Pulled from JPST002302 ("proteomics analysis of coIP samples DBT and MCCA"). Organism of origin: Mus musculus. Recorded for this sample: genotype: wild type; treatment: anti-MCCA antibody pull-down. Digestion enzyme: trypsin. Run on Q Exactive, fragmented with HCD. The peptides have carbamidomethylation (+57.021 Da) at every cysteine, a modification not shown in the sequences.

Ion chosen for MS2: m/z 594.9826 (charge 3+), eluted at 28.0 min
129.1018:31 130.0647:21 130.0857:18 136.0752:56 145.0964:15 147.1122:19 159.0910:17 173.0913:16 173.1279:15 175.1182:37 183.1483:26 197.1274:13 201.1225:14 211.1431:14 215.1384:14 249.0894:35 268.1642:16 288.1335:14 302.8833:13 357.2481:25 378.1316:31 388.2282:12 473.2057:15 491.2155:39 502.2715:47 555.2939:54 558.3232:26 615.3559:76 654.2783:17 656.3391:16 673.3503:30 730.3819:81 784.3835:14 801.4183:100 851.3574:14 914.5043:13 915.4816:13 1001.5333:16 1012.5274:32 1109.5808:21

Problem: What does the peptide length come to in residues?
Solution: 17 amino acid residues.

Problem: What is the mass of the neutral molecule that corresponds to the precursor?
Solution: From (m/z − 1.00728) × 3 we get 1781.926 Da.

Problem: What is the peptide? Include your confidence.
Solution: ATLTWTPPLEDGGSPIK, probability 0.90

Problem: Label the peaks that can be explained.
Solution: y11²⁺ = 555.2939; y10 = 1012.5274; y1-H2O = 129.1018; y7 = 673.3503; y6 = 558.3232; y3 = 357.2481; y11 = 1109.5808; y1 = 147.1122; y1-NH3 = 130.0857; immonium W = 159.0910; b6-H2O = 656.3391; b2 = 173.0913; b3-H2O = 268.1642; a2 = 145.0964; y8-H2O = 784.3835; y9 = 915.4816
Probably co-isolated: M[+15.9949]TELYQSLADLNNVR, 3+, precursor 594.96. Ions: y1 = 175.1182; b2 = 249.0894; b3 = 378.1316; y3 = 388.2282; b4 = 491.2155; y4 = 502.2715; y5 = 615.3559; b5 = 654.2783; y6 = 730.3819; y7 = 801.4183; y8 = 914.5043; y9 = 1001.5333